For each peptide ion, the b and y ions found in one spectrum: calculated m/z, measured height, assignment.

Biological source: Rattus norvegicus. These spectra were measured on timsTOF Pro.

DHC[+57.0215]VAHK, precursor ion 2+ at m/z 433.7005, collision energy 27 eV
[253.093,21] b2
[284.172,31] y2
[355.209,29] y3
[413.124,35] b3
[454.277,15] y4
[512.192,39] b4
[583.229,57] b5
[614.308,100] y5
[720.288,25] b6

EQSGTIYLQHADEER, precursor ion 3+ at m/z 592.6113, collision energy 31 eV
[304.162,32] y2
[433.204,61] y3
[499.239,28] y8²⁺
[548.231,5] y4
[580.770,47] y9²⁺
[619.268,26] y5
[637.312,100] y10²⁺
[687.836,46] y11²⁺
[716.347,74] y12²⁺
[756.327,35] y6
[759.863,31] y13²⁺
[884.386,26] y7
[997.470,39] y8
[1160.533,27] y9

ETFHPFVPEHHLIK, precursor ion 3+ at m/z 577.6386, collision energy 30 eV
[437.251,88] y7²⁺
[478.237,52] b8²⁺
[510.340,24] y4
[515.225,47] b4
[608.846,92] y10²⁺
[611.288,100] b10²⁺
[647.399,43] y5
[677.375,29] y11²⁺
[736.359,63] b12²⁺
[759.346,52] b6
[776.441,38] y6
[801.433,66] y13²⁺
[858.414,83] b7
[873.494,38] y7
[972.562,26] y8
[1084.510,82] b9
[1216.684,38] y10
[1221.569,8] b10

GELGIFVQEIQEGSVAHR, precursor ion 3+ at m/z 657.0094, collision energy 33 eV
[312.178,43] y2
[357.177,29] b4
[383.215,53] y3
[442.223,47] y8²⁺
[470.261,45] b5
[569.315,45] y5
[617.329,38] b6
[626.337,71] y6
[627.315,64] y11²⁺
[676.849,18] y12²⁺
[716.398,35] b7
[750.384,100] y13²⁺
[755.379,48] y7
[806.926,84] y14²⁺
[835.436,77] y15²⁺
[844.456,62] b8
[883.438,51] y8
[891.979,23] y16²⁺
[996.522,32] y9
[1125.565,19] y10
[1253.623,57] y11
[1343.684,34] b12

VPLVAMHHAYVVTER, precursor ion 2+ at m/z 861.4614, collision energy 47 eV
[304.162,5] y2
[310.213,30] b3
[405.209,38] y3
[409.281,26] b4
[480.318,56] b5
[504.278,32] y4
[603.346,34] y5
[611.359,65] b6
[748.417,51] b7
[766.409,33] y6
[837.446,58] y7
[885.476,54] b8
[956.513,29] b9
[974.505,100] y8
[1111.564,34] y9
[1119.577,16] b10
[1218.645,28] b11
[1242.605,32] y10
[1313.642,23] y11
[1412.710,20] y12
[1547.804,25] b14

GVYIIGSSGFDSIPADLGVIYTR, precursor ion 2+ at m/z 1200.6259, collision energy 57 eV
[433.245,88] b4
[439.230,76] y3
[546.329,56] b5
[552.314,49] y4
[603.350,74] b6
[690.382,100] b7
[708.404,56] y6
[777.414,81] b8
[821.488,41] y7
[936.515,13] y8
[981.504,47] b10
[1104.605,35] y10
[1183.563,44] b12
[1296.647,31] b13
[1623.838,11] y15

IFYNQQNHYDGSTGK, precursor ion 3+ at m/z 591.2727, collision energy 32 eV
[261.160,4] b2
[305.182,22] y3
[449.235,18] y5
[564.262,3] y6
[617.776,31] y11²⁺
[662.291,27] b10²⁺
[674.797,32] y12²⁺
[727.326,24] y7
[756.329,100] y13²⁺
[829.863,59] y14²⁺
[864.385,28] y8
[978.428,7] y9
[1106.486,16] y10
[1234.545,18] y11
[1348.588,15] y12

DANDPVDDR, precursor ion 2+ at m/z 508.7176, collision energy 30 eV
[290.146,89] y2
[301.114,78] b3
[416.141,78] b4
[601.294,100] y5
[716.321,41] y6
[830.364,71] y7

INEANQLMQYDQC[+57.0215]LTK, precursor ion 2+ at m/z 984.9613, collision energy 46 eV
[357.177,64] b3
[428.214,43] b4
[521.275,100] y4
[542.257,59] b5
[649.334,29] y5
[670.315,54] b6
[764.361,43] y6
[783.400,51] b7
[914.440,68] b8
[927.424,21] y7
[1055.483,44] y8
[1186.523,35] y9
[1299.607,8] y10
[1541.709,38] y12

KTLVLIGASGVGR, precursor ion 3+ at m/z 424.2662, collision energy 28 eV
[343.234,5] b3
[388.230,26] y4
[442.284,41] b9²⁺
[442.302,100] b4
[475.262,48] y5
[546.299,55] y6
[555.386,31] b5
[603.321,77] y7
[668.471,26] b6
[725.492,28] b7
[796.529,26] b8

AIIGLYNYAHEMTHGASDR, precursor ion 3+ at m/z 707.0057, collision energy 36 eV
[298.213,30] b3
[355.234,49] b4
[377.178,43] y3
[448.215,21] y4
[505.237,33] y5
[570.746,38] y10²⁺
[606.265,10] y11²⁺
[623.317,37] b11²⁺
[631.381,29] b6
[642.295,26] y6
[687.796,52] y12²⁺
[743.343,38] y7
[744.818,77] y13²⁺
[826.350,56] y14²⁺
[874.384,19] y8
[882.892,52] y15²⁺
[908.488,28] b8
[911.402,63] y16²⁺
[967.944,100] y17²⁺
[972.949,22] b18²⁺
[1003.426,32] y9
[1024.486,20] y18²⁺
[1140.485,14] y10
[1211.522,13] y11